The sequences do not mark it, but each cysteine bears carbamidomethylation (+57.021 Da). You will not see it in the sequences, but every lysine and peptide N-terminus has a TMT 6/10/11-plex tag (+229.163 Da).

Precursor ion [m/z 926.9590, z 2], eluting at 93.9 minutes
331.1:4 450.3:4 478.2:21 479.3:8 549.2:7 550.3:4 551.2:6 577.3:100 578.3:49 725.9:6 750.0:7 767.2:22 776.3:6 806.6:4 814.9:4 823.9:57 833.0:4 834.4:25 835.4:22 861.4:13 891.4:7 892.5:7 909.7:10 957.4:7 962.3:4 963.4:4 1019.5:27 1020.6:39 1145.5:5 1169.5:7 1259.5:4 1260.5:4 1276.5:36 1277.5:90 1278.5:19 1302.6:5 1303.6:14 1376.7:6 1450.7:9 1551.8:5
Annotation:
b3: 577.3
b3 isotope: 578.3
y12: 1276.5
b7: 1019.5
y8: 834.4
b2: 478.2
b2 isotope: 479.3
a3: 549.2
b6: 891.4
y5: 551.2
a9: 1145.5
b10: 1302.6
y9: 962.3
b1: 331.1
y12-NH3: 1259.5
a2: 450.3
Possible peptides:
* TFVPGCQPGEFTLGN (high)
Elemental formula: C80[13C]4H126N19[15N]O25S
Monoisotopic mass: 1851.9028 Da
Error: +0.3 ppm
Bonds covered: 6 of 14
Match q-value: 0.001
Protein: Neutrophil gelatinase-associated lipocalin (LCN2, P80188)
Protein positions: 102-116
Protein's organism: Homo sapiens
Order not fixed by the main ion series: P4-C6, P8-E10, F11-N15

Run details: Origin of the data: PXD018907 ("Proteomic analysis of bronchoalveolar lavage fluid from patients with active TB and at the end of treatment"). Sample: Homo sapiens. Recorded for this sample: material: bronchoalveolar lavage fluid supernatant; mixed groups: active TB pretreatment and end of treatment in one TMT set; extract: albumin and IgG depleted, C18 StageTip fractionated peptides; fraction: fraction 5. Proteolysis: trypsin. The spectra come from Orbitrap Fusion Lumos, and fragmentation was by CID. Fragment masses are of low resolution, good to about 0.5 m/z.